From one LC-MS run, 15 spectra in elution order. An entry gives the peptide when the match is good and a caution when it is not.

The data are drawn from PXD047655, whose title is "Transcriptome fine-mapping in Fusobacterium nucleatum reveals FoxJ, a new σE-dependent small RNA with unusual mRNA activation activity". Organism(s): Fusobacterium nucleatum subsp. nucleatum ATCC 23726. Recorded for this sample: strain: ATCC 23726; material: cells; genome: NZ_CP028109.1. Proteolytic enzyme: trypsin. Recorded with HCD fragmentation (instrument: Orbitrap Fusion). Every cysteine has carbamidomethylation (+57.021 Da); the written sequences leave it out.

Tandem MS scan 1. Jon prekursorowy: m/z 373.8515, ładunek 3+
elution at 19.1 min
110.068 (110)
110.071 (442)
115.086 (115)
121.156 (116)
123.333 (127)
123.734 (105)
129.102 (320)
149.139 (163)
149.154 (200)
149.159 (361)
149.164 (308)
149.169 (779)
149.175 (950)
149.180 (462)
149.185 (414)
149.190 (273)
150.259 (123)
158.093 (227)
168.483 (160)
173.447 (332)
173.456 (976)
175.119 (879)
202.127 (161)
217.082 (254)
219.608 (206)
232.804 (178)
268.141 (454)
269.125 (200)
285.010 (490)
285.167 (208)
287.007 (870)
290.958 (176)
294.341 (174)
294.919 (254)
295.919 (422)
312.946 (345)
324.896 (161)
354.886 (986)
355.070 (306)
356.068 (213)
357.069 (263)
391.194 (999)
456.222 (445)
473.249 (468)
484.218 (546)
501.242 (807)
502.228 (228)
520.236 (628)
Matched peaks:
y1: 175.119
y3: 391.194
y4: 520.236
b2: 285.167
b4: 501.242
y1-NH3: 158.093
y4-H2O: 502.228
b2-NH3: 268.141
b4-NH3: 484.218
a4: 473.249
Proposed peptide: QRSEVESER, almost certain

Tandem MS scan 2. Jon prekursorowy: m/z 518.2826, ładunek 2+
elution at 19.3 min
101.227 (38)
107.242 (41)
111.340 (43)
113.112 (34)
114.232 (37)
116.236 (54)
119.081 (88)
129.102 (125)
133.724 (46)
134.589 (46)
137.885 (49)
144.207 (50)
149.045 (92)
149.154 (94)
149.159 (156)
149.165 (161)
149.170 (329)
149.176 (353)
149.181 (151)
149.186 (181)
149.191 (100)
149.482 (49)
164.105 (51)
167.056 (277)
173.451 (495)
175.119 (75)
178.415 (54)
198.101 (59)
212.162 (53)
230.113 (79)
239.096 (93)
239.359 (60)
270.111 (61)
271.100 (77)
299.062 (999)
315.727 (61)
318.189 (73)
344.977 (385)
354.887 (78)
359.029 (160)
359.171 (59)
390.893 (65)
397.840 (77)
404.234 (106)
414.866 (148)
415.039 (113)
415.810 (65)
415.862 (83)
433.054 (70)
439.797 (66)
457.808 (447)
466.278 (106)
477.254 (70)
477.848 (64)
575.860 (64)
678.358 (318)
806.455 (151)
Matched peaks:
y1: 175.119
y3: 466.278
y5: 678.358
y6: 806.455
b2: 230.113
Proposed peptide: TQKPDYKR, highly likely

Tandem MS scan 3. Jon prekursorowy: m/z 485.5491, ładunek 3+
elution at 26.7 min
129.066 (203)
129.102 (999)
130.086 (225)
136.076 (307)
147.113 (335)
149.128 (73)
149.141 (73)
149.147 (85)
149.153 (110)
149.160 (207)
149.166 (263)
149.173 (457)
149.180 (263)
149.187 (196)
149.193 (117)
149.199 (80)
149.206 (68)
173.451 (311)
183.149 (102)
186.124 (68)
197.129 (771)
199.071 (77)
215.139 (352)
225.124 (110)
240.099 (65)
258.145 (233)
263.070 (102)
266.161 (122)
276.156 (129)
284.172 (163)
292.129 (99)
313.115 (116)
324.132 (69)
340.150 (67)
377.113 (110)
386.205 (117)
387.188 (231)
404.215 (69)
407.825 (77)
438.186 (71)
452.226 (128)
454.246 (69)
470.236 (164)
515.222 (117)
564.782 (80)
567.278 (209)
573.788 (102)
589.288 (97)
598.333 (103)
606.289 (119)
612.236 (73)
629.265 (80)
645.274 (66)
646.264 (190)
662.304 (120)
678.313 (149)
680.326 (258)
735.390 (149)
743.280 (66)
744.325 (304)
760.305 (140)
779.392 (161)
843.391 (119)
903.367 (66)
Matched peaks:
y1: 147.113
y2: 276.156
y3: 404.215
y4: 567.278
y10²⁺: 662.304
b5: 646.264
b6: 760.305
y1-H2O: 129.102
y1-NH3: 130.086
y2-H2O: 258.145
y3-H2O: 386.205
y3-NH3: 387.188
y5-NH3: 678.313
b6-NH3: 743.280
int NRED: 515.222
imm. Y: 136.076
Proposed peptide: MNREDNQYQEK, almost certain

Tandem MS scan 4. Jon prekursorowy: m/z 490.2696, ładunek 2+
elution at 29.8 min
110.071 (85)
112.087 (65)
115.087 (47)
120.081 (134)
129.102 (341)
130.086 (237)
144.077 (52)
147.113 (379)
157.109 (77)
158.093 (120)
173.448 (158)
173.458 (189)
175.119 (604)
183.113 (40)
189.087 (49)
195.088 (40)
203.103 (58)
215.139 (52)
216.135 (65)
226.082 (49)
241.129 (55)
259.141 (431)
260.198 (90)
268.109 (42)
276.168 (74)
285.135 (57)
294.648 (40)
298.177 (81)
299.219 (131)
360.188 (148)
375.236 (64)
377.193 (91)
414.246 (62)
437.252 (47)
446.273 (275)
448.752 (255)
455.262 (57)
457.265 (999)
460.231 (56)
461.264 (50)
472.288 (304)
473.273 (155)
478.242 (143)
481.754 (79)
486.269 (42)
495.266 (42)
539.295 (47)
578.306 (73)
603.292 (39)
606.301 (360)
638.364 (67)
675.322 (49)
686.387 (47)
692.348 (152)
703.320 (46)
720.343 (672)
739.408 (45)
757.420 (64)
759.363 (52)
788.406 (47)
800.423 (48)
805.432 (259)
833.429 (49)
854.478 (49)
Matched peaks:
y1: 147.113
y2: 260.198
b3: 377.193
b4: 478.242
b5: 606.301
b6: 720.343
b7: 833.429
y1-H2O: 129.102
y1-NH3: 130.086
b4-H2O: 460.231
b5-H2O²⁺: 294.648
b6-NH3: 703.320
a5: 578.306
a6: 692.348
a7: 805.432
parent-NH3²⁺: 481.754
imm. R-NH3: 112.087
Proposed peptide: RGYTQNIK, about even; or RGYTQNLK, about even

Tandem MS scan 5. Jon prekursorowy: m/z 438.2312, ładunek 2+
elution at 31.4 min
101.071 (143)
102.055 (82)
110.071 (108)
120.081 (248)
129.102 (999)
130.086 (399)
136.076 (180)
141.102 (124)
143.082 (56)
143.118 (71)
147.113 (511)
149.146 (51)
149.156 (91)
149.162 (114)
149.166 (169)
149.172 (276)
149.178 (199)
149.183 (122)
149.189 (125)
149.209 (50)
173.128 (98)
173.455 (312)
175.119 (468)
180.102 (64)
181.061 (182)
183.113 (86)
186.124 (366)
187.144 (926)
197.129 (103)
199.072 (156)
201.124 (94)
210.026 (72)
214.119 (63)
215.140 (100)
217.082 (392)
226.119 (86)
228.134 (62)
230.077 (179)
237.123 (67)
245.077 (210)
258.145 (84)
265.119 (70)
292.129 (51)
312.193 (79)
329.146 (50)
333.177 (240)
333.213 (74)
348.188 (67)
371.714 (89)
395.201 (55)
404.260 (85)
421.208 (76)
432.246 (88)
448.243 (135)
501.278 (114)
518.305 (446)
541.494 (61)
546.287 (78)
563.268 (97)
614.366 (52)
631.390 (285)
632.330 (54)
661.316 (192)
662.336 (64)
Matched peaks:
y1: 147.113
y3: 333.177
y4: 432.246
y5: 546.287
y6: 661.316
b2: 215.140
y1-H2O: 129.102
y1-NH3: 130.086
y2-H2O: 258.145
b2-H2O: 197.129
a2: 187.144
int DNV: 329.146
imm. E: 102.055
Proposed peptide: TIDNVGEK, highly likely

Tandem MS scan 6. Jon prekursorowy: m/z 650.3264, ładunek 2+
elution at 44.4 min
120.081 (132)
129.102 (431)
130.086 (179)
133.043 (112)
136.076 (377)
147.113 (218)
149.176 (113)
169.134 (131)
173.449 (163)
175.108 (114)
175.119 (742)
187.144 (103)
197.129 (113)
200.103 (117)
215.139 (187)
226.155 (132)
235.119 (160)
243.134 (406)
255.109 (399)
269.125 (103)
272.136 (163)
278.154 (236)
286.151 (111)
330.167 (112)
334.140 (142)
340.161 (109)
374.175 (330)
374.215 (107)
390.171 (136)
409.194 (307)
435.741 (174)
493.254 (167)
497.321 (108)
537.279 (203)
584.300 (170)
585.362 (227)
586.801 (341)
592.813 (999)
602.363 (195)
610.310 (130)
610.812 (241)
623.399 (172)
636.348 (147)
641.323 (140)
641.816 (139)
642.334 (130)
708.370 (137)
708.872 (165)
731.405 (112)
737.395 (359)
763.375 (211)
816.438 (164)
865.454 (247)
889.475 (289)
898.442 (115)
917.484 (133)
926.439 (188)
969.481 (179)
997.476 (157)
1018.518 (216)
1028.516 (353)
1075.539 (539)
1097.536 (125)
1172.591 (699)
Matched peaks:
y1: 175.119
y3: 374.215
y4: 537.279
y5: 636.348
y6: 737.395
y7: 865.454
y8: 1028.516
y9²⁺: 592.813
b2: 272.136
b6: 763.375
b7: 926.439
b8: 997.476
y2-NH3: 286.151
y9-NH3²⁺: 584.300
b2-NH3: 255.109
a7: 898.442
a8: 969.481
parent-H2O²⁺: 641.323
parent-NH3²⁺: 641.816
imm. Y: 136.076
Proposed peptide: DRYQTVYAQR, almost certain
Likely interfering peptide: KPGEGTESIINR (2+, m/z 650.85): b2 226.155, y5 602.363, y6 731.405, y8 889.475, y9 1018.518, y10 1075.539, y11 1172.591

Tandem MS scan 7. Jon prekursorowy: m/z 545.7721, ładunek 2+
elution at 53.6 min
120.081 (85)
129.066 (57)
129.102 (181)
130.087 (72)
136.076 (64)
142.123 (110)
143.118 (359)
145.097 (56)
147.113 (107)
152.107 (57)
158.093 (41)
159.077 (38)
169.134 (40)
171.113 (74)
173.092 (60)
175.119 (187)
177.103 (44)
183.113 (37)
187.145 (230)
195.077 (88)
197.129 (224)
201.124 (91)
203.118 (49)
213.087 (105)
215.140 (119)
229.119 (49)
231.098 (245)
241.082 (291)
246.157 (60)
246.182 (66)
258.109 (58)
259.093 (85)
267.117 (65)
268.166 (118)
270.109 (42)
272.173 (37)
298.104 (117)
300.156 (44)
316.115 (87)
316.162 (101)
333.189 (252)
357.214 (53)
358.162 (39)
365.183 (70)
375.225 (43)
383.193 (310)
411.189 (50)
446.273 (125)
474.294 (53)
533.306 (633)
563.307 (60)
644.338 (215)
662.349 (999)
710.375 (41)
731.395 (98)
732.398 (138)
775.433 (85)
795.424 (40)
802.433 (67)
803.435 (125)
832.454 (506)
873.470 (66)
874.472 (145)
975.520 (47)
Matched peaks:
y1: 175.119
y2: 246.157
y3: 333.189
y4: 446.273
y5: 533.306
y6: 662.349
y7: 775.433
y8: 832.454
b2: 259.093
b3: 316.115
y1-NH3: 158.093
y3-NH3: 316.162
y6-H2O: 644.338
b2-H2O: 241.082
b3-H2O: 298.104
b4-H2O: 411.189
a2: 231.098
int GI-CO: 143.118
int SA: 159.077
int GI: 171.113
int SI-H2O: 183.113
int SI: 201.124
int EGI: 300.156
Proposed peptide: EEGIESISAR, almost certain
Likely interfering peptide: LTAAGAEVEVK (2+, m/z 544.30): y1 147.113, b2 215.140, y2 246.182, b4 357.214, y3 375.225, y4 474.294, y7 731.395, y8 802.433, y9 873.470

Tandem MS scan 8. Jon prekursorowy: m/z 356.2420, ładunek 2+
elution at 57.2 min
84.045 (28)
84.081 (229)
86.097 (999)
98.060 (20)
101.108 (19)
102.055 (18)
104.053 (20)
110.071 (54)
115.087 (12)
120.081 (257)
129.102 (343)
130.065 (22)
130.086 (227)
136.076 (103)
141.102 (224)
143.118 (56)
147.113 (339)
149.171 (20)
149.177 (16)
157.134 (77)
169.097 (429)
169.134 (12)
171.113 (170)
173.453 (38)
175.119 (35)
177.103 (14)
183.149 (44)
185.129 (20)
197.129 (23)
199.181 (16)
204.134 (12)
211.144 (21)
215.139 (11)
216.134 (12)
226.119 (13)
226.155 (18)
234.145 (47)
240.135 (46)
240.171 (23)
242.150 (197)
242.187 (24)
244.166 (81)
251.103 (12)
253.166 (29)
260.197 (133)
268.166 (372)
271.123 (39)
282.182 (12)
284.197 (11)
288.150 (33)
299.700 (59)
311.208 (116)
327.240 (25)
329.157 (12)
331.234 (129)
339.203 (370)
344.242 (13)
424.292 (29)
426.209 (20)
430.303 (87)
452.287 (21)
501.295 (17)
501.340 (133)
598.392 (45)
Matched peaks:
y1: 147.113
y2: 260.197
y3: 331.234
y4: 430.303
y5: 501.340
y6: 598.392
y6²⁺: 299.700
b2: 211.144
b3: 282.182
b5: 452.287
y1-H2O: 129.102
y1-NH3: 130.086
y2-H2O: 242.187
a2: 183.149
a5: 424.292
int AVA: 242.150
int PAV: 268.166
int VAI: 284.197
int PAVA: 339.203
imm. K-NH3: 84.081
imm. L/I: 86.097
imm. K: 101.108
Proposed peptide: IPAVAIK, almost certain

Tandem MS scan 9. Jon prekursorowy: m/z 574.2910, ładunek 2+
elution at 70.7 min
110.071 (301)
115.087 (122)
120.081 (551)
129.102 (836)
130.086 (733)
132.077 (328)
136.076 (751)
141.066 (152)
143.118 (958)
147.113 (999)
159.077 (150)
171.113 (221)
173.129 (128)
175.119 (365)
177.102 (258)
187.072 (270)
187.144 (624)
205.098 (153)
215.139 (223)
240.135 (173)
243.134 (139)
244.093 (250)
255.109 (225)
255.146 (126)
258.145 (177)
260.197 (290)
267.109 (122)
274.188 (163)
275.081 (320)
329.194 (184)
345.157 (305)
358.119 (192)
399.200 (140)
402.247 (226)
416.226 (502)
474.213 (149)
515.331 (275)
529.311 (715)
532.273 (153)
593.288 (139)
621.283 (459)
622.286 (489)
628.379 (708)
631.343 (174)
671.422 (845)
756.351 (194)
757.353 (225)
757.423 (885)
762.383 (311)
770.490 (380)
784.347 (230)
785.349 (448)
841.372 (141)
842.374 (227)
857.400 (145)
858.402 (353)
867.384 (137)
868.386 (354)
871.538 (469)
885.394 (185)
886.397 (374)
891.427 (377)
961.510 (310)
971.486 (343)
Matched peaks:
y1: 175.119
y3: 329.194
y4: 416.226
y5: 529.311
y6: 628.379
y7: 757.423
y9: 961.510
b2: 187.072
b3: 244.093
y2-NH3: 255.146
y4-NH3: 399.200
b9-H2O: 858.402
a2: 159.077
int ISG-H2O: 240.135
int ISG: 258.145
imm. F: 120.081
Proposed peptide: ADGFEVISGPR, almost certain
Likely interfering peptide: DRMAFYTLK (2+, m/z 572.79): y1 147.113, y2 260.197, b4 474.213, b5 621.283, b6 784.347, b7 885.394

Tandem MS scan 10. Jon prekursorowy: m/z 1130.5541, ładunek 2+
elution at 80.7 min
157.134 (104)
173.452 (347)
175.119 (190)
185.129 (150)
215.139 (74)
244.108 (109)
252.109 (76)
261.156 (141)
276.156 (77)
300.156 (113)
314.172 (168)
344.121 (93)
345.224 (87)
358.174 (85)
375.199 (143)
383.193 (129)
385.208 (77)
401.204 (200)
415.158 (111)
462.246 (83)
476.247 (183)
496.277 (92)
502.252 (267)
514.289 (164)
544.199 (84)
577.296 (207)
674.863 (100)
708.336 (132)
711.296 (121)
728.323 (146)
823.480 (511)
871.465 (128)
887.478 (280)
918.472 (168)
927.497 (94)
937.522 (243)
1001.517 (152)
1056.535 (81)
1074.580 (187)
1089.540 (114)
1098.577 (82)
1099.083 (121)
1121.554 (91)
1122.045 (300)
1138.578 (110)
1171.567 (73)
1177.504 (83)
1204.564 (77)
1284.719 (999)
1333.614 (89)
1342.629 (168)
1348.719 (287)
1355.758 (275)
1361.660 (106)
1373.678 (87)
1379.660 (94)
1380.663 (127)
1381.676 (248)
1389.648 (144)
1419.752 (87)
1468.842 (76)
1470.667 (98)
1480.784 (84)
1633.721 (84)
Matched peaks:
y2: 261.156
y3: 375.199
y4: 476.247
y5: 577.296
y6: 708.336
y8: 918.472
y10: 1089.540
b3: 300.156
b4: 401.204
b5: 514.289
b8: 927.497
b9: 1056.535
y3-NH3: 358.174
b4-H2O: 383.193
b5-H2O: 496.277
parent-NH3²⁺: 1121.554
int ENGN: 415.158
Proposed peptide: IGETLIYHENGNPLMTTNNK via the M+1 peak, highly likely
Likely interfering peptide: AIEANNDLAPLHNPANLM(+15.99)GIR (2+, m/z 1130.58): y1 175.119, b2 185.129, b3 314.172, y3 345.224, b4 385.208, b7 728.323, y8 887.478, y9 1001.517, y10 1138.578, y12 1348.719, b13 1373.678, y13 1419.752

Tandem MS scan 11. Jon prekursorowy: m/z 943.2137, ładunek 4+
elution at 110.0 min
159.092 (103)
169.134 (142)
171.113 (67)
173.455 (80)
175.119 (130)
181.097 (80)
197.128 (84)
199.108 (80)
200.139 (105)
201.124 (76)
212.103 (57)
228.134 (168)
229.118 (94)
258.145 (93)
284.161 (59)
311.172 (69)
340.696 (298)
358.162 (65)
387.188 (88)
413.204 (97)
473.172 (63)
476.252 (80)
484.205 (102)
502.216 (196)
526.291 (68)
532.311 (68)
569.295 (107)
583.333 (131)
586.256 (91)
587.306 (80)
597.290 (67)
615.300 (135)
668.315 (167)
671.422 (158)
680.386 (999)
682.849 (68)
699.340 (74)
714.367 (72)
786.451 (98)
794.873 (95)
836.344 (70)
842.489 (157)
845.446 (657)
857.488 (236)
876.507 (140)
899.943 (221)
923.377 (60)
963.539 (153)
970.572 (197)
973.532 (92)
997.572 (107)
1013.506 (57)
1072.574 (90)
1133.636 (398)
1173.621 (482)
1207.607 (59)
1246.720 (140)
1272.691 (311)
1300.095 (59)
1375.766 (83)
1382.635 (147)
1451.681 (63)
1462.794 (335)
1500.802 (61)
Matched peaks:
y1: 175.119
y5: 583.333
y6: 680.386
y6²⁺: 340.696
y8: 876.507
y9: 963.539
y11: 1207.607
y13: 1451.681
y14²⁺: 794.873
y16²⁺: 899.943
b5-H2O: 476.252
int SPV: 284.161
int PTIQE: 569.295
Proposed peptide: (-17.03)-QAIPTIQEIHQSDADLLDPLHEDEDSPVPGLTHR, highly likely
Likely interfering peptide: TGVEDIVTQVPMDELIK (2+, m/z 943.99): b3 258.145, b4 387.188, b5 502.216, b6 615.300, b7 714.367, y7 845.446, y9 1072.574, y10 1173.621, y11 1272.691, y13 1500.802

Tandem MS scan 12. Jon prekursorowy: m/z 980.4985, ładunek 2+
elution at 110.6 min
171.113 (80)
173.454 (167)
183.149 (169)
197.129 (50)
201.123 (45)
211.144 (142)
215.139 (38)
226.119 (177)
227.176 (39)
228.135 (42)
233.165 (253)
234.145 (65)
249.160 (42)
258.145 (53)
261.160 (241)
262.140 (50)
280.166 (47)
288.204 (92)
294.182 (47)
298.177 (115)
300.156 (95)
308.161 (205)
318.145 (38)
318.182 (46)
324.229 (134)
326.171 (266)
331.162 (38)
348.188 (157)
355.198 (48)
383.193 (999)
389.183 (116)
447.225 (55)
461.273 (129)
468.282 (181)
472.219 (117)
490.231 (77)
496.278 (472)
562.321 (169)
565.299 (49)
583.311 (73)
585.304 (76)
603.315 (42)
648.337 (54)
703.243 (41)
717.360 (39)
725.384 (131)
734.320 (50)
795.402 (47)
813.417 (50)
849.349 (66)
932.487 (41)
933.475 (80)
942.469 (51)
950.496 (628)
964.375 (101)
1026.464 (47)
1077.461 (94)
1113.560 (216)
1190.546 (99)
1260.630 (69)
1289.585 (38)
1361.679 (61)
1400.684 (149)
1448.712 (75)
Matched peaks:
y2: 262.140
y6: 734.320
y7: 849.349
y8: 964.375
y9: 1077.461
y10: 1190.546
y12: 1400.684
b2: 261.160
a2: 233.165
Proposed peptide: IFLGEPILIDDDEDLDK, highly likely

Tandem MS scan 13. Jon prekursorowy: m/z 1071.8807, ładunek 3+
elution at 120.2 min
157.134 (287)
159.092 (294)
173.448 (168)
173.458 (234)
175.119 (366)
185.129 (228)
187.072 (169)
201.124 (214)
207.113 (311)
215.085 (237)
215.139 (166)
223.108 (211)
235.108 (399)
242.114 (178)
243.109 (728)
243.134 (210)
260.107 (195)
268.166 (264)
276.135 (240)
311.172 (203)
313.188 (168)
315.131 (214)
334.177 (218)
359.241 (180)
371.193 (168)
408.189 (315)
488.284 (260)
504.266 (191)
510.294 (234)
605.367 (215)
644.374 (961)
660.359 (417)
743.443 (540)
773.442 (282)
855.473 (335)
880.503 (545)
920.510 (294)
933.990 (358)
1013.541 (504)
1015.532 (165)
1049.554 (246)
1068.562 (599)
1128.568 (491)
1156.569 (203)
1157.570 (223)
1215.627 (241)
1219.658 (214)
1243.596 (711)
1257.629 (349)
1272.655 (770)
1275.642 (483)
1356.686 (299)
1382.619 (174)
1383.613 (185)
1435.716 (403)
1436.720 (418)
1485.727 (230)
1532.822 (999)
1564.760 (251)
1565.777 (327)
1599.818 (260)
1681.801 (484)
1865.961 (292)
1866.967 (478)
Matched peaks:
y5: 605.367
y10: 1156.569
y11: 1243.596
y12: 1356.686
y13: 1485.727
y17: 1865.961
b3: 243.109
y10 iso1: 1157.570
y17 iso1: 1866.967
Proposed peptide: GGQISLTSEVVNYPGILEISGSEFMTQTKK, about even

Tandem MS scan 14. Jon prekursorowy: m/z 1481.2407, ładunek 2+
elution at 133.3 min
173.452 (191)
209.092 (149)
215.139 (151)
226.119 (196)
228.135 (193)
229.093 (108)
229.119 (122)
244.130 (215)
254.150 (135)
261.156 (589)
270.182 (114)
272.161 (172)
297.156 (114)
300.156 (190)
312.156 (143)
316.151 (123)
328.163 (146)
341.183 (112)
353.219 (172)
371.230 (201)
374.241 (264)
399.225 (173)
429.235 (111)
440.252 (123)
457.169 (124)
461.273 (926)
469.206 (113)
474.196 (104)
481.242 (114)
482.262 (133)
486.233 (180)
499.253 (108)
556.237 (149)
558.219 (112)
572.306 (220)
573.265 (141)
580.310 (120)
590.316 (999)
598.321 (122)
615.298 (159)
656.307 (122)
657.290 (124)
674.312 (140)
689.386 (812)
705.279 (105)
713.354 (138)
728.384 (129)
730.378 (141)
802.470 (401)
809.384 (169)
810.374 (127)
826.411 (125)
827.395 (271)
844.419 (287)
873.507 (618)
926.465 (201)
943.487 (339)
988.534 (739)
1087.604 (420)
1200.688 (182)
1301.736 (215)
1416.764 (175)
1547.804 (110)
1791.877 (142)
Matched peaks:
y2: 261.156
y3: 374.241
y4: 461.273
y5: 590.316
y6: 689.386
y7: 802.470
y8: 873.507
y9: 988.534
y10: 1087.604
y11: 1200.688
y12: 1301.736
y13: 1416.764
y14: 1547.804
y16: 1791.877
b3: 270.182
b4: 371.230
b8: 730.378
b9: 844.419
b10: 943.487
y2-NH3: 244.130
y5-H2O: 572.306
b4-H2O: 353.219
b5-H2O: 440.252
b7-H2O: 598.321
b8-NH3: 713.354
b9-H2O: 826.411
b9-NH3: 827.395
b10-NH3: 926.465
int LT: 215.139
int NL: 228.135
int NN: 229.093
int LD: 229.119
int GLT-H2O: 254.150
int GLT: 272.161
int DAL: 300.156
int VES: 316.151
int NNV: 328.163
int LVDA: 399.225
int DTLV: 429.235
Proposed peptide: VGLTSSANNVNLDEMDTLVDALVESLNK, almost certain

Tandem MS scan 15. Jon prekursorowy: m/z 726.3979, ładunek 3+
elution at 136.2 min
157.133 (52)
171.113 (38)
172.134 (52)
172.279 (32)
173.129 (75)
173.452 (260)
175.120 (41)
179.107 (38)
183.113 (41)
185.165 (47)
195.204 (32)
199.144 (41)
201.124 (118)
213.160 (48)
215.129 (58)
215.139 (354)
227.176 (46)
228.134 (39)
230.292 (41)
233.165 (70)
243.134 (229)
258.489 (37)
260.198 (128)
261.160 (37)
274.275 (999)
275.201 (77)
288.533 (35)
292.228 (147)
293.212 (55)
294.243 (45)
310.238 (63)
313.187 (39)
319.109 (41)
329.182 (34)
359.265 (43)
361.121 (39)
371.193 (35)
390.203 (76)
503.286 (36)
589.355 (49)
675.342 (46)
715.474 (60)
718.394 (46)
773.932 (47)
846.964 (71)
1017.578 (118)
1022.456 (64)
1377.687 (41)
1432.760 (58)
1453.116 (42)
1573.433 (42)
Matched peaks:
y2: 260.198
y3: 359.265
y5: 589.355
y6: 718.394
y12: 1432.760
y14²⁺: 846.964
b2: 243.134
a2: 215.139
int LEF: 390.203
int ILEF: 503.286
Proposed peptide: EILEFLMNDLKLETEVLK, highly likely